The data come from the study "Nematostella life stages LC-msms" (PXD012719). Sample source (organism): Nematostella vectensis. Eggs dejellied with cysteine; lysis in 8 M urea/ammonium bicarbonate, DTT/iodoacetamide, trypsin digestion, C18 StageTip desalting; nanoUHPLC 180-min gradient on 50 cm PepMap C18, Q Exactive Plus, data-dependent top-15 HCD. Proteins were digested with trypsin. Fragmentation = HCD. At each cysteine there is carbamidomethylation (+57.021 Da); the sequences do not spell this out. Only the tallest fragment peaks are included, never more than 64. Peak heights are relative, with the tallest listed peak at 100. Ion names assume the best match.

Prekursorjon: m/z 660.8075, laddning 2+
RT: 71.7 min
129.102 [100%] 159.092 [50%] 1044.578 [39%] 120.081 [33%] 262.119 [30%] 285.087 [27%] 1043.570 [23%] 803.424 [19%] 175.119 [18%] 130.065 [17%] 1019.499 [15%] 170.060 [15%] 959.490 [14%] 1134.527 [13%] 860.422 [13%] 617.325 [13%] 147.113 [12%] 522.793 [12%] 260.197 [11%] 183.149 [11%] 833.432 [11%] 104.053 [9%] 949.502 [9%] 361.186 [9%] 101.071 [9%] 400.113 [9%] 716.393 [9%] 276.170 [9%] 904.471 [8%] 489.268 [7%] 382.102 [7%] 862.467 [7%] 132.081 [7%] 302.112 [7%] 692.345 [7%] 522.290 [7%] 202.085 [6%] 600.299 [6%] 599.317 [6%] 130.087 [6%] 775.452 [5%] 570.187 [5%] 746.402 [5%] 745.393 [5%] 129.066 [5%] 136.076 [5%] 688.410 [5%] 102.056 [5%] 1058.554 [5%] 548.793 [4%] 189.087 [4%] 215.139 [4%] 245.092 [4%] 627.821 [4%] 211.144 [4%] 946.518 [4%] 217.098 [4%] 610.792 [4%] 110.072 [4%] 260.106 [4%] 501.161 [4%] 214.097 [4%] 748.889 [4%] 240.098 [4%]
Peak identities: imm(Q) = 101.071, y1-H2O = 129.102, y1-NH3 = 130.087, y1 = 147.113, imm(W) = 159.092, y2 = 260.197, b2 = 302.112, y4 = 489.268, y5-H2O = 599.317, y5-NH3 = 600.299, y5 = 617.325, y6 = 716.393, y7 = 803.424, y8 = 904.471, y9 = 1019.499, y10 = 1134.527
Top hit: WDDTSVQNDLK (prob. 99%)
Formula: C56H85N15O22 | Theoretical neutral mass: 1319.5994 Da | Bond coverage: 9 of 10 | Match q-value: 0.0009 | Source protein: Endoplasmic reticulum chaperone BIP (NEMVEDRAFT_v1g216823, A7SSL5) | Neutral mass: 1319.600 Da | Peptide ends: one end was not made by the enzyme | Order not fixed by the main ion series: N8-D9